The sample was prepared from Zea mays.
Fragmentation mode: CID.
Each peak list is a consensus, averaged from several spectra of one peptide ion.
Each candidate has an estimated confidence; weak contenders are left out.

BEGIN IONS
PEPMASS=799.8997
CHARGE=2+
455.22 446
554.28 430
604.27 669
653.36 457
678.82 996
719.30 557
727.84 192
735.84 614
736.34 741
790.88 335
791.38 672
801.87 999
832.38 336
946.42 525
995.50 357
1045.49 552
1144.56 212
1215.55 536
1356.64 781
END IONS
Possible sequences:
1. KNPDVVNIDGWADR	0.99
Modified residues: none
Molecular formula: C69H107N21O23
Residues the ladder does not order: P3-D4, G10-R14
Ions assigned: 678.82 = y12^2, 1356.64 = y12, 736.34 = y13^2+i, 791.38 = prec-NH3^2, 604.27 = y5, 735.84 = y13^2, 719.30 = y6, 1045.49 = y9, 946.42 = y8, 653.36 = b6, 455.22 = b4, 554.28 = b5, 995.50 = b9, 832.38 = y7, 790.88 = prec-H2O^2, 1144.56 = y10